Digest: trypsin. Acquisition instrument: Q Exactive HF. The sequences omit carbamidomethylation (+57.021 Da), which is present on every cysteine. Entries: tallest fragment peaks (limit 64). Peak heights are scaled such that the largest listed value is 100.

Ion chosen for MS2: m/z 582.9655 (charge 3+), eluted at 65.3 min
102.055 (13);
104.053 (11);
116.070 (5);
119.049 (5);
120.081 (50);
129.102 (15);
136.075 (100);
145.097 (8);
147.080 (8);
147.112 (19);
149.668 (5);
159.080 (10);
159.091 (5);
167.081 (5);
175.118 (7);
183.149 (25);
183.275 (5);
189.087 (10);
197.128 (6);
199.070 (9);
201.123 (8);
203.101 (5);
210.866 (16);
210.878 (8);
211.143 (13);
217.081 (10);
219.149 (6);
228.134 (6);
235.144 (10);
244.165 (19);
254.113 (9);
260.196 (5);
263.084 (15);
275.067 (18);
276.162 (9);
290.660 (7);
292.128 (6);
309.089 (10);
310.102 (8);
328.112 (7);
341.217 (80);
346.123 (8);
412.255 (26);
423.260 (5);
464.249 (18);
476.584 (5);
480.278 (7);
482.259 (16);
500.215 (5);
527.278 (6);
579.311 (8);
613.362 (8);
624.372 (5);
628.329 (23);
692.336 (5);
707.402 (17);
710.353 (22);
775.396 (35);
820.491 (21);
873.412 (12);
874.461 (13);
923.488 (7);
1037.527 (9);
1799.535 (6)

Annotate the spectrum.
147.112 (y1) | 244.165 (y2) | 341.217 (y3) | 412.255 (y4) | 527.278 (y5) | 628.329 (y6) | 775.396 (y7) | 874.461 (y8) | 1037.527 (y9) | 211.143 (b2) | 482.259 (b5) | 579.311 (b6) | 710.353 (b7) | 873.412 (b8) | 129.102 (y1-H2O) | 464.249 (b5-H2O) | 692.336 (b7-H2O) | 183.149 (a2) | 189.087 (internal-TD-CO) | 199.070 (internal-TD-H2O) | 217.081 (internal-TD) | 500.215 (internal-PSSPM) | 104.053 (imm M) | 120.081 (imm F) | 136.075 (imm Y)

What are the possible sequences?
PLPSSPMYVFTDAPPK
How sure: very high
Other contenders: n/a

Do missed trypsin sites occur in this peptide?
Zero missed sites.

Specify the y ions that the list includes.
y1, y2, y3, y4, y5, y6, y7, y8 and y9.

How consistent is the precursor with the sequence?
The calculated m/z comes out at 582.9639, for an error of +2.8 ppm.

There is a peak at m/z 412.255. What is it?
At m/z 412.255: y4, corresponding to the last 4 residues (APPK), charge 1+.